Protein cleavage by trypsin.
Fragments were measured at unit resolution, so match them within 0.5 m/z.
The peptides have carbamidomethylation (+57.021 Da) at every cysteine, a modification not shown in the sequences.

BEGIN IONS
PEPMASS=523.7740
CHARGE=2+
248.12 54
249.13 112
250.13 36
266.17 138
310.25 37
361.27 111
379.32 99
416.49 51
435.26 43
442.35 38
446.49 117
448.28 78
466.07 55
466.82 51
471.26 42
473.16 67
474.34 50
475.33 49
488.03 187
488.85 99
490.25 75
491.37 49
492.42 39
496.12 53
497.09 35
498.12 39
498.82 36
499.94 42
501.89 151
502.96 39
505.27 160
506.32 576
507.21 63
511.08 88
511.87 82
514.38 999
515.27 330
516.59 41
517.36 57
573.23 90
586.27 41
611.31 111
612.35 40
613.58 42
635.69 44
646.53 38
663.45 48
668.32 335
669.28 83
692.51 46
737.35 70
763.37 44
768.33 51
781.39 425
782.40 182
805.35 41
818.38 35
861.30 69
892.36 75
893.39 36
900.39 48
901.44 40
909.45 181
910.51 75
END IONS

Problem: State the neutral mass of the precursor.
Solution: 1045.533 Da, found by subtracting 1.00728 from the m/z and multiplying the difference by 2.

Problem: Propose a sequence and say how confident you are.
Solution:
  HQLPFNYK: 0.99

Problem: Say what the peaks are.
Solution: b2-H2O at 248.12 | b2-NH3 at 249.13 | b2 at 266.17 | y2 at 310.25 | b3-H2O at 361.27 | b3 at 379.32 | a4 at 448.28 | prec-H2O++ at 514.38 | y5 at 668.32 | y5 M+1 at 669.28 | b6 at 737.35 | y6-H2O at 763.37 | y6 at 781.39 | y6 M+1 at 782.40 | b7 at 900.39 | y7 at 909.45 | y7 M+1 at 910.51

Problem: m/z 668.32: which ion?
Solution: Identity of m/z 668.32: y5 - the last 5 residues (PFNYK), charge 1+.

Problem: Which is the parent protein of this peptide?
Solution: Uncharacterized protein (A0A8W8MUH8), residues 1474 to 1481; the same sequence is also encoded elsewhere (other genes: 1).

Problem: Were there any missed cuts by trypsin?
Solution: No site was missed.

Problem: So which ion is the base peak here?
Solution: The peak at m/z 514.38 comes from prec-H2O++, that is, the whole peptide after loss of water.